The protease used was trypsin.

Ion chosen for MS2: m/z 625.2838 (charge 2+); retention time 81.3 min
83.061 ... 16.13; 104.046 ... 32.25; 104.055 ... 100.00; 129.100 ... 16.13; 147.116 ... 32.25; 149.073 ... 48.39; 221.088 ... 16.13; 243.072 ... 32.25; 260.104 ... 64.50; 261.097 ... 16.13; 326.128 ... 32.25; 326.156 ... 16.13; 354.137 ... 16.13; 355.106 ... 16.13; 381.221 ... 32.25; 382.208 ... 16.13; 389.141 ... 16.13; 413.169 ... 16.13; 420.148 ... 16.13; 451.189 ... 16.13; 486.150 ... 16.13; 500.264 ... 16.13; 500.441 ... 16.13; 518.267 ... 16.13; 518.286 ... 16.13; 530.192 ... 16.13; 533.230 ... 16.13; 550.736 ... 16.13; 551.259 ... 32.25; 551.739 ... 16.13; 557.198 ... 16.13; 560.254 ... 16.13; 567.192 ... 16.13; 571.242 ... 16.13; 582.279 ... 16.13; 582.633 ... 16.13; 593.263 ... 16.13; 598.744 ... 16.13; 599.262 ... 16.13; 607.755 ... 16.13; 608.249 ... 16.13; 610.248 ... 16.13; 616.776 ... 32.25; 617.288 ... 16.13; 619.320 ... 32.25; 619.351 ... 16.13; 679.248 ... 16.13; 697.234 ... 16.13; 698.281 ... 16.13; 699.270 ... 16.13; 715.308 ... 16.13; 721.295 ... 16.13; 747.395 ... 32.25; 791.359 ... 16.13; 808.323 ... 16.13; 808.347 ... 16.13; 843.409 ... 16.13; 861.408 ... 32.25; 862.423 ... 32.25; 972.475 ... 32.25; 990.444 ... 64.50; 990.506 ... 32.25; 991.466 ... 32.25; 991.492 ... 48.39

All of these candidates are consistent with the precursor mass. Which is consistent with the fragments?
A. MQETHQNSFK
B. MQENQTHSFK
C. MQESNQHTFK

MQENQTHSFK, listed as B.

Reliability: 99%
Fragment annotation: 104.055 (Imm-M); 129.100 (y1-H2O); 147.116 (y1); 243.072 (b2-NH3); 260.104 (b2); 381.221 (y3); 389.141 (b3); 486.150 (b4-NH3); 500.264 (y4-H2O); 518.267 (y4); 550.736 (y9-H2O(2+)); 551.259 (y9-NH3(2+)); 616.776 (prec-NH3(2+)); 617.288 (prec-NH3(2+) M+1); 619.320 (y5); 747.395 (y6); 843.409 (y7-H2O); 861.408 (y7); 862.423 (y7 M+1); 972.475 (y8-H2O); 990.444 (y8)